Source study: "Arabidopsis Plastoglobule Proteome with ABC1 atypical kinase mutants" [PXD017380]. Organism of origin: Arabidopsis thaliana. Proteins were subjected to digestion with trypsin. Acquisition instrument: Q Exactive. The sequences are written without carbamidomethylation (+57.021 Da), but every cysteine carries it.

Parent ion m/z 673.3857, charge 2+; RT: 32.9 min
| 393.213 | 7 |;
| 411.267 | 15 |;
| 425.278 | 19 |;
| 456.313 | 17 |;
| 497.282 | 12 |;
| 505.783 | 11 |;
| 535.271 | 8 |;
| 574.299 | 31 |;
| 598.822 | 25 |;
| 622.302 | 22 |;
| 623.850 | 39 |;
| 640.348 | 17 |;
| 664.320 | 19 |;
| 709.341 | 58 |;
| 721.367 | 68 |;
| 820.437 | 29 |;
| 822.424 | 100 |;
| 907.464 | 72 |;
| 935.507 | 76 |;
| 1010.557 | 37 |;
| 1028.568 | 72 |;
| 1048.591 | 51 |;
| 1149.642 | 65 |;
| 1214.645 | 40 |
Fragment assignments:
535.27  y5
622.30  y6
709.34  y7
822.42  y8
935.51  y9
1048.59  y10
1149.64  y11
623.85  y12 2+
411.27  b4
425.28  PTLI internal
Proposed sequence: VPTLILSSSETAK (0.99)
Chemical formula: C59H104N14O21; Theoretical neutral mass: 1344.7500 Da; Mass error: +5.0 ppm; Cleavages seen: 8 of 12; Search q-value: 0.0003; Source protein: Cytochrome P450 71B26 (CYP71B26, Q9LTL0); Protein's organism: Arabidopsis thaliana; Order not fixed by the main ion series: S9-K13